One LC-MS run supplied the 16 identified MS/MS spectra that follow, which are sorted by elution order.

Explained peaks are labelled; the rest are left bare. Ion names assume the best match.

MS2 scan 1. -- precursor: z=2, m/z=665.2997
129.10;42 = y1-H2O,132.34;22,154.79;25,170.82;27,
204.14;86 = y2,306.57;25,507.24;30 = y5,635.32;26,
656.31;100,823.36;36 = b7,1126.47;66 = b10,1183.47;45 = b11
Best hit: SGREETYSSEGK - 90%
Intensity explained: 58%
Bond coverage: 3 of 11

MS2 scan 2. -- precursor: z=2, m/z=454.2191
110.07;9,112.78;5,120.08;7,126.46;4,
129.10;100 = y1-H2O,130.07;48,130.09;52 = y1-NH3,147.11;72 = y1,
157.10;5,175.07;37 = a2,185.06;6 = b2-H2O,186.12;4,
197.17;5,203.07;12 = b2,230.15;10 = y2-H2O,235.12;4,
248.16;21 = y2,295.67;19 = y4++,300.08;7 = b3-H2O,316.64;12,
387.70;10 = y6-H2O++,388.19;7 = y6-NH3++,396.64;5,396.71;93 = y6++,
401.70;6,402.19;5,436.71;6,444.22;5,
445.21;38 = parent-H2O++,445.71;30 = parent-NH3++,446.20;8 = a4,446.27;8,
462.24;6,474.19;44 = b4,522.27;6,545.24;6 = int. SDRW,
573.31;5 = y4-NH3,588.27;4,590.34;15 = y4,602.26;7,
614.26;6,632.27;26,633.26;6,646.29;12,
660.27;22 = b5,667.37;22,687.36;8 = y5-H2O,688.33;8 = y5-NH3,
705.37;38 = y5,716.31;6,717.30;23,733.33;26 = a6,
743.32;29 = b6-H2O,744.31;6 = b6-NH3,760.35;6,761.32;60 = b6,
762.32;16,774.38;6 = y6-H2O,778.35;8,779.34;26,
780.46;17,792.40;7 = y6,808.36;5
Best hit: DSDRWTK - 99%
Intensity explained: 70%
Bond coverage: 6 of 6

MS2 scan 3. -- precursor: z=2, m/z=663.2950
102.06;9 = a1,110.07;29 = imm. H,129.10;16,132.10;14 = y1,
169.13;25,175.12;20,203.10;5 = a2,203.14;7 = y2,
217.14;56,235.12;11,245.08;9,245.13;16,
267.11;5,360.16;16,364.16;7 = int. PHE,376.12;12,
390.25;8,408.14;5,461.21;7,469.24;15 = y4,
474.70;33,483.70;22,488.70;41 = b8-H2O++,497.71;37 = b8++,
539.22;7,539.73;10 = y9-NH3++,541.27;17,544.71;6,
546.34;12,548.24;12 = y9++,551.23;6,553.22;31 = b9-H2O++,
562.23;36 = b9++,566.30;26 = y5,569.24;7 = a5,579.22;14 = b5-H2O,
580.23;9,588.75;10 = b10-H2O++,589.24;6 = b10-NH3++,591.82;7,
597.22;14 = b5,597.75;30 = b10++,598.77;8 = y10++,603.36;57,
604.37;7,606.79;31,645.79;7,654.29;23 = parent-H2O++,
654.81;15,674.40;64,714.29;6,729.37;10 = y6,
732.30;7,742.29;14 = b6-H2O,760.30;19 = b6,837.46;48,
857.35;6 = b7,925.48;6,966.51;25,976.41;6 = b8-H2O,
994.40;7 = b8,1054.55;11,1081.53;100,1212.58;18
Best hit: ETDNHYPHEAL - 99%
Intensity explained: 38%
Bond coverage: 8 of 10

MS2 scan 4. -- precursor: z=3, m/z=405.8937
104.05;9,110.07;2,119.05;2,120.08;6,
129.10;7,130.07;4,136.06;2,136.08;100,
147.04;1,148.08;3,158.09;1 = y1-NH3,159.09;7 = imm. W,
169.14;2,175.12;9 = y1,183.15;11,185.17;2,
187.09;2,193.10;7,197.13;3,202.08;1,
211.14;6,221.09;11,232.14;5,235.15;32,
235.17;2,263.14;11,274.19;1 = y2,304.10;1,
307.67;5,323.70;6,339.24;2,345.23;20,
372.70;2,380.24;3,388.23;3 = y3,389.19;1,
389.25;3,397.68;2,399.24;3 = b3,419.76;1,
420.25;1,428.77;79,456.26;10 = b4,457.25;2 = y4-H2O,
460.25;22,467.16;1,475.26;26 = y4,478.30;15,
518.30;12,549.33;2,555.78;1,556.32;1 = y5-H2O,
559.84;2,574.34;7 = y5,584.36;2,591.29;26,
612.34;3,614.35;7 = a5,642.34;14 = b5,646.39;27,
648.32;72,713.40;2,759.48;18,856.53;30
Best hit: RLEGWVSNVR - 90%
Intensity explained: 13%
Bond coverage: 7 of 9

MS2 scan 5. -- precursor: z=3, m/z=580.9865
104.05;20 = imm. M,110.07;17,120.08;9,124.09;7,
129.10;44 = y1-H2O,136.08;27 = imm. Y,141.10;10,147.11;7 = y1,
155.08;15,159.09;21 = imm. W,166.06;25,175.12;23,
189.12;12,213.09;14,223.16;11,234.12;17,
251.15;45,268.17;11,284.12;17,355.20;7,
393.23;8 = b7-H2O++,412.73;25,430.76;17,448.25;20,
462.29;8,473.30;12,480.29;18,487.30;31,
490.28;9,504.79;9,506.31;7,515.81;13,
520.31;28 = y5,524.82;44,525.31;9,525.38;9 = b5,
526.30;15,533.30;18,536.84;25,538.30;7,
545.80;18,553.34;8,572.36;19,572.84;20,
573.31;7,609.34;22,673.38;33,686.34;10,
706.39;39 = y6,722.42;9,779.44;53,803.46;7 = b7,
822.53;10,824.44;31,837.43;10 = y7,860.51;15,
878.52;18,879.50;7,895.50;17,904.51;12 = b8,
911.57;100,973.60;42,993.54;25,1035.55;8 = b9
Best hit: KALIVYDTMWGSTKK - 90%
Intensity explained: 20%
Bond coverage: 6 of 14

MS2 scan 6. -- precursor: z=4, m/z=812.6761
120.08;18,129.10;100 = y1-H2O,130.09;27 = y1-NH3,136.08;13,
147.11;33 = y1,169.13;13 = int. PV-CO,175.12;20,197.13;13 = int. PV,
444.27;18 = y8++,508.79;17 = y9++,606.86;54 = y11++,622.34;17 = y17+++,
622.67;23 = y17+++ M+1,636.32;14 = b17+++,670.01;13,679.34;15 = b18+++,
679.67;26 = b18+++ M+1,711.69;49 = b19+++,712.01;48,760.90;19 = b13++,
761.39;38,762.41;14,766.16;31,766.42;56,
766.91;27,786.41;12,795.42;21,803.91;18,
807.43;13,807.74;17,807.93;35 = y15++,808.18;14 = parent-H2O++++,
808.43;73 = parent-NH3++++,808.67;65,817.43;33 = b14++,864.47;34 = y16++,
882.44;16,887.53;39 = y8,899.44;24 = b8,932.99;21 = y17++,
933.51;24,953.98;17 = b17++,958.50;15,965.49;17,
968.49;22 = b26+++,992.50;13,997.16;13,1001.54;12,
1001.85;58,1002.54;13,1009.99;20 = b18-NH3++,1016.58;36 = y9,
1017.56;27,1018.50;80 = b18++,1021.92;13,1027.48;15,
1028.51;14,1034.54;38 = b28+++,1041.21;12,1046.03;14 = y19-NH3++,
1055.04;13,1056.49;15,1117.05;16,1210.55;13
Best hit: ADAERAWVKLNEHLESGEPVEGTVREVVK - 90%
Intensity explained: 56%
Bond coverage: 11 of 28

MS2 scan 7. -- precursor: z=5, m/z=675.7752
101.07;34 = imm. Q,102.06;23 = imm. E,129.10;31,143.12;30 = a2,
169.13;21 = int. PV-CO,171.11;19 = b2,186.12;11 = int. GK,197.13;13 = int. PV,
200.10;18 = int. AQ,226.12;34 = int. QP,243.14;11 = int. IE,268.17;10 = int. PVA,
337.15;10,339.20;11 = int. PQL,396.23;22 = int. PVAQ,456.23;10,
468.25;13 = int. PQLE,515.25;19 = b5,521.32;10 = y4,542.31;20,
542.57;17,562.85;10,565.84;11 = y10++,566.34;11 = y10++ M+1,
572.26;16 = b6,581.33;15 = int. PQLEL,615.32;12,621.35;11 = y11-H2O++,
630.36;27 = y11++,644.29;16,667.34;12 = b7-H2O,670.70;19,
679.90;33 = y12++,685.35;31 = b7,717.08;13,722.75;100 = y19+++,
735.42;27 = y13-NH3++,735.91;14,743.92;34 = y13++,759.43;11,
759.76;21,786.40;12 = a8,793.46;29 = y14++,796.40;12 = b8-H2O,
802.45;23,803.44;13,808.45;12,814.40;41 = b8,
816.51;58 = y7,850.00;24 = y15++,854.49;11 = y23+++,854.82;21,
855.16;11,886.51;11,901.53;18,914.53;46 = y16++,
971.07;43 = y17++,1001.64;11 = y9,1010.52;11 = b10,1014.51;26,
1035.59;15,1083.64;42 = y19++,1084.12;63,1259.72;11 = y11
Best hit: AVQDTGIEPVAQPQLELVQVEEGKPVVFKAR - 99%
Intensity explained: 70%
Bond coverage: 18 of 30

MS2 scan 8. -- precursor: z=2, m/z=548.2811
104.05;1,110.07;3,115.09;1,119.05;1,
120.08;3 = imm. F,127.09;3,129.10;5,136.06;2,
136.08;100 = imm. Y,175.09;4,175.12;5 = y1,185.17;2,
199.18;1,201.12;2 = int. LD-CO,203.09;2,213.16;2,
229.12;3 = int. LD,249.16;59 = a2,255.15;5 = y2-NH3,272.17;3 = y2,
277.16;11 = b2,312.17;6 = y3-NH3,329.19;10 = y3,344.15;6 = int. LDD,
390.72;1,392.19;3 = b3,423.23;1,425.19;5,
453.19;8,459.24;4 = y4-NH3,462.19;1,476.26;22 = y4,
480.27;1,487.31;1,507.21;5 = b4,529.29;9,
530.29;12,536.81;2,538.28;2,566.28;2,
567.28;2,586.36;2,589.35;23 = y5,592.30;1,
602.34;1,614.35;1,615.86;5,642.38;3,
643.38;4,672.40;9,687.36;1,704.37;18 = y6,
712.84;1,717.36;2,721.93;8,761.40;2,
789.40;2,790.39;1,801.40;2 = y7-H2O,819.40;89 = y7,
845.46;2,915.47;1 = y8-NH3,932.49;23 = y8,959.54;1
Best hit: YLDDIFGPR - 99%
Intensity explained: 77%
Bond coverage: 8 of 8

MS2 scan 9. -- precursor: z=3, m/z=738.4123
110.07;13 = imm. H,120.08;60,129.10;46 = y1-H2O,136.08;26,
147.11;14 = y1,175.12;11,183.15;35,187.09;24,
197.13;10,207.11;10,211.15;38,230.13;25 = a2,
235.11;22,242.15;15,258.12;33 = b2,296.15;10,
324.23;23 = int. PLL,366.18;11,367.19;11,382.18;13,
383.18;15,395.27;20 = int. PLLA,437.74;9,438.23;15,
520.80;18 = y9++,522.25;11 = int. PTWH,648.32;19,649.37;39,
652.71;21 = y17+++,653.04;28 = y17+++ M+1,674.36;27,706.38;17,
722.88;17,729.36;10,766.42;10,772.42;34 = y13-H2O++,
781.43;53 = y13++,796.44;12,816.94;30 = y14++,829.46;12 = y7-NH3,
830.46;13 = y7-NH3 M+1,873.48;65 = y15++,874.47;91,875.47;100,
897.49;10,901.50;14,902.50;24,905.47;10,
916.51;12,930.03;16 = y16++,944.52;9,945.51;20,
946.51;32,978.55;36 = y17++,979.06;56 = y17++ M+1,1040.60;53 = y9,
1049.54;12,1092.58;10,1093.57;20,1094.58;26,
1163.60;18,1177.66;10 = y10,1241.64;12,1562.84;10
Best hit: AWPLLAPTWHPPISEELKK - 90%
Intensity explained: 41%
Bond coverage: 8 of 18

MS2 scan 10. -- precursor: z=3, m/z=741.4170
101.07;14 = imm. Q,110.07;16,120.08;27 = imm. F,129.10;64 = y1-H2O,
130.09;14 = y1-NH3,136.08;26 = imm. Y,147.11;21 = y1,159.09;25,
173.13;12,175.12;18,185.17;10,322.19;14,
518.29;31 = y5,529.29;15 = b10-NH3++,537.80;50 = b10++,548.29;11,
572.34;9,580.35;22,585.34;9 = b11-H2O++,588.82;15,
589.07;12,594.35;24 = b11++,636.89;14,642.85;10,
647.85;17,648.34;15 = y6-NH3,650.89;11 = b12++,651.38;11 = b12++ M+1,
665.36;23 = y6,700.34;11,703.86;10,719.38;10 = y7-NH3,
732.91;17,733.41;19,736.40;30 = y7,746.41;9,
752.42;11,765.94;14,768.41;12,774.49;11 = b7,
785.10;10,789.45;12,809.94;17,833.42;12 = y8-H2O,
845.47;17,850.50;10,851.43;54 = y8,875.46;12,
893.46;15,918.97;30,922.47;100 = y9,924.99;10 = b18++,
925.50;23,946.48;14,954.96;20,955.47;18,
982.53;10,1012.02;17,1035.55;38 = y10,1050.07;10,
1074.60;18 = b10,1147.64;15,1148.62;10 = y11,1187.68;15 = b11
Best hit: KLKLYGAGQDLLADAFSGNIK - 99%
Intensity explained: 54%
Bond coverage: 10 of 20

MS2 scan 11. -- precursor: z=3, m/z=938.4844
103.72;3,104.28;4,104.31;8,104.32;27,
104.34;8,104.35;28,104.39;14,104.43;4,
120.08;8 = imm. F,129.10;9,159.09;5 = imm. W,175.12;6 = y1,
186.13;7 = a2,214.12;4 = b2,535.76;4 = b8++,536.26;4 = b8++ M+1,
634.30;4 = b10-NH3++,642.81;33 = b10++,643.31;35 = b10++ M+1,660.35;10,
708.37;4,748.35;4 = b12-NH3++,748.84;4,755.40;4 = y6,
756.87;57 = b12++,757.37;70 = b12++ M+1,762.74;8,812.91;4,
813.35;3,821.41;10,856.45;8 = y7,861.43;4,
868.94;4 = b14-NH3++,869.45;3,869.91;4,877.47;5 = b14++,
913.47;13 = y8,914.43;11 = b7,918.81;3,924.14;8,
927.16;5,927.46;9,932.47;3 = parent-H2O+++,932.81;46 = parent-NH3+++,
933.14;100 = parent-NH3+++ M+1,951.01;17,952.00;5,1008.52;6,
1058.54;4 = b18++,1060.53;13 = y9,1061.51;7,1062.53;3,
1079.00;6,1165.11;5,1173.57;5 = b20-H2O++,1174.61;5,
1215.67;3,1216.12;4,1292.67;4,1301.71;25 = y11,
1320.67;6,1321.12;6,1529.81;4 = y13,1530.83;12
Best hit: NVWENRDRVDLDKIFGTGTFFQR - 90%
Intensity explained: 64%
Bond coverage: 11 of 22

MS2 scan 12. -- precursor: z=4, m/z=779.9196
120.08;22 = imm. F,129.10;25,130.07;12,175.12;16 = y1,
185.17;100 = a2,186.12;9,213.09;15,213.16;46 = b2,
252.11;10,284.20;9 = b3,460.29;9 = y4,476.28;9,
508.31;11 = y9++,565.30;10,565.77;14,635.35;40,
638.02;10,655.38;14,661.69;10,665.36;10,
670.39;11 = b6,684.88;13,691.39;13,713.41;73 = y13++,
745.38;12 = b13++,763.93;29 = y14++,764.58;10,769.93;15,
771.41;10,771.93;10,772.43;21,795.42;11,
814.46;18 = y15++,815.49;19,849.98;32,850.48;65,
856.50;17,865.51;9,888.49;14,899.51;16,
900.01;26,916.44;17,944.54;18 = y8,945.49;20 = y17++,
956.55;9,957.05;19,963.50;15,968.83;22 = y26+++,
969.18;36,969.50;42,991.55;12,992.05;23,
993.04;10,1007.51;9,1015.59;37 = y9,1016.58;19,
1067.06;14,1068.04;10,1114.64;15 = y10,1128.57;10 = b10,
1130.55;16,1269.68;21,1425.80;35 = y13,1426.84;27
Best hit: VLAETRPDVM[Oxidation]VDFTTPDVVAENIKTALR - 90%
Intensity explained: 40%
Bond coverage: 13 of 27

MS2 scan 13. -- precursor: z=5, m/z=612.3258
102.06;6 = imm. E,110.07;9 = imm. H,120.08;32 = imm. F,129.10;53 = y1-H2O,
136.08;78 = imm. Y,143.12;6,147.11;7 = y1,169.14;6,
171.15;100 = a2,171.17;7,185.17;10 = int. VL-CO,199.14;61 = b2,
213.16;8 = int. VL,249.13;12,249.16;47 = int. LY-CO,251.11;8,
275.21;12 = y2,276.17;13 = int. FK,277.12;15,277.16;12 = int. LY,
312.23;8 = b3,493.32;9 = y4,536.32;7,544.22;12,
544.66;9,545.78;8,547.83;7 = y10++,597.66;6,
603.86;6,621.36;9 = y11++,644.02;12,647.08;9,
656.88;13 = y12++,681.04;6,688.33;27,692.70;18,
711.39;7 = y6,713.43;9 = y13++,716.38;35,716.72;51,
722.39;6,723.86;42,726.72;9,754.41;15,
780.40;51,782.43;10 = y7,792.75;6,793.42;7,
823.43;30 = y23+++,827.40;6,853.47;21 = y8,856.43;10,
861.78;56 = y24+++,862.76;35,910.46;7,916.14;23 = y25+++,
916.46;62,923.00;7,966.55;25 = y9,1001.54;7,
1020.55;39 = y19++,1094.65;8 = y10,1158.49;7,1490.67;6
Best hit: VVLYDGSFHPVDSSELAFKIAASMAFKK - 99%
Intensity explained: 57%
Bond coverage: 16 of 27

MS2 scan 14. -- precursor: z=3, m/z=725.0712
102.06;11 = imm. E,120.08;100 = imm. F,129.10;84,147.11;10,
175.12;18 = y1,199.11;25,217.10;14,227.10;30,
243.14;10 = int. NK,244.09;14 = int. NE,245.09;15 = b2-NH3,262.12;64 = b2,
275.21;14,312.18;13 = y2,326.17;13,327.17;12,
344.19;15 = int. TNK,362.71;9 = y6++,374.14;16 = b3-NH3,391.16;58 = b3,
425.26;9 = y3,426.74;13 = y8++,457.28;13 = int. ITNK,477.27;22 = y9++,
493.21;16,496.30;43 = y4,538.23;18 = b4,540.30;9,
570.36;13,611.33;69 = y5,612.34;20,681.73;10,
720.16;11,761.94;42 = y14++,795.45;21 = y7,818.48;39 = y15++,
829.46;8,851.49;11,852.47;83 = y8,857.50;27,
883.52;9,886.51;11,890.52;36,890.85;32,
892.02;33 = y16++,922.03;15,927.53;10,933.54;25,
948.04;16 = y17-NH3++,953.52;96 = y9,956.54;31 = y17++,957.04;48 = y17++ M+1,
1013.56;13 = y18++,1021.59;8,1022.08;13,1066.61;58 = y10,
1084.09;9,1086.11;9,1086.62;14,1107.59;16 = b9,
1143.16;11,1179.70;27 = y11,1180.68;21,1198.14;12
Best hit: FNEFITNKLLTGALDALHR - 90%
Intensity explained: 65%
Bond coverage: 16 of 18

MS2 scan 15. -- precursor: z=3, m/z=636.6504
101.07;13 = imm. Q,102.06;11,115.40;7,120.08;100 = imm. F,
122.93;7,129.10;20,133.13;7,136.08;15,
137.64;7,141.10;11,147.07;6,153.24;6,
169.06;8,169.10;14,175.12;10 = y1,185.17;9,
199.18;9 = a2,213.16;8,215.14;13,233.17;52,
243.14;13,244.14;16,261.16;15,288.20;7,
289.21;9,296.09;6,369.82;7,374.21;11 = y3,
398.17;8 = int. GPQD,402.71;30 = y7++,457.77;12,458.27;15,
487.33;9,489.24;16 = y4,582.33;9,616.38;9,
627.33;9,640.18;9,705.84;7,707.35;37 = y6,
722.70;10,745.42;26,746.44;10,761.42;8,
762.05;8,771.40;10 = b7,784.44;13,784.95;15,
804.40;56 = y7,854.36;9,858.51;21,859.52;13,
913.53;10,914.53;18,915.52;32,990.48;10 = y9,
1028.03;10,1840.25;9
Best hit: LIGPQDFFADPAFDQAR - 90%
Intensity explained: 36%
Bond coverage: 7 of 16

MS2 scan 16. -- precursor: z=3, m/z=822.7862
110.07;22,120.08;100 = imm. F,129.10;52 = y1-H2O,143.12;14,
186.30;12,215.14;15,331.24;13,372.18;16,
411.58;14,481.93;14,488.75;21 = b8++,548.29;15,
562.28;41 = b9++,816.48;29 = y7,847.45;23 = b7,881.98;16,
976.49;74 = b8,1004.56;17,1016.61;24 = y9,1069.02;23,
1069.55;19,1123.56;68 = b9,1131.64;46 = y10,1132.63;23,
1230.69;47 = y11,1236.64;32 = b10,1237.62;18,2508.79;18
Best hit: FTTRNNIEFIVDSLEKVEALK - 90%
Intensity explained: 67%
Bond coverage: 7 of 20

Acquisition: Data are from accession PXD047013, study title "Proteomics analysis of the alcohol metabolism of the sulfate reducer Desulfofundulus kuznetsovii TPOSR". Species: Desulfofundulus sp. TPOSR. The sample: strain: TPOSR (DSM 110707); genome: GCF_011393055.1; material: cells; treatment: lactate (20 mM) as electron donor; time: mid-exponential phase. Digestion was done with trypsin. Data were collected with HCD fragmentation on Orbitrap Exploris 480.